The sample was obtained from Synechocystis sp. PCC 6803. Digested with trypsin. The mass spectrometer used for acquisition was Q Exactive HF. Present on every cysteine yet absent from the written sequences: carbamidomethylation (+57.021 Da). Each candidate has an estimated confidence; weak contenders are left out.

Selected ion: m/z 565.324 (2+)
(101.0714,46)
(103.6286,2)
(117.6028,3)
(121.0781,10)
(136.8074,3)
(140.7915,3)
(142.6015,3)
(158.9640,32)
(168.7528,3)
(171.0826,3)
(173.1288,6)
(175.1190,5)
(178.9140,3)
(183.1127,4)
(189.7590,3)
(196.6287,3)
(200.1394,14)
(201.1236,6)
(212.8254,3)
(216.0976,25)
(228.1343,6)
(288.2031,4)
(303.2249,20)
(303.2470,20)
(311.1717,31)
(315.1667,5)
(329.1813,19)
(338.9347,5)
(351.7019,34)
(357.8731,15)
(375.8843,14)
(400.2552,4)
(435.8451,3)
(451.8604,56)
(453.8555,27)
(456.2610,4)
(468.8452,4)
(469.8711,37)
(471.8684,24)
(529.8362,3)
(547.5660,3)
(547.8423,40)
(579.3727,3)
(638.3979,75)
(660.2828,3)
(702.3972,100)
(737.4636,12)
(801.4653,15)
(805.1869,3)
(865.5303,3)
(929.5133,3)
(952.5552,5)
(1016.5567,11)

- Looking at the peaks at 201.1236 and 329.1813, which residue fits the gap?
  Difference 128.0577, in line with glutamine (Q) (residue mass 128.0586).

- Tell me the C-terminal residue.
  Arginine, i.e. R.

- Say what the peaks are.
  - y1+ +R, 175.12
- y2+ +L, 288.20
- y6+, 702.40
- y6++, 351.70
- y7+ +V, 801.47
- y9+ +SQ, 1016.56
- b2+ +IS, 201.12
- b3+ +Q, 329.18
- y6-CH4SO+, 638.40
- y7-CH4SO+, 737.46
- y8-CH4SO+, 865.53
- y9-CH4SO+, 952.56
- b2-H2O+, 183.11
- b3-H2O+, 311.17
- a2+, 173.13
- internal SQV, 315.17
- imm. Q, 101.07

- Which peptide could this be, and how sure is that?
  ISQVPM[+15.9949]AVLR (99%)

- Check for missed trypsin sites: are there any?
  Missed sites: 0.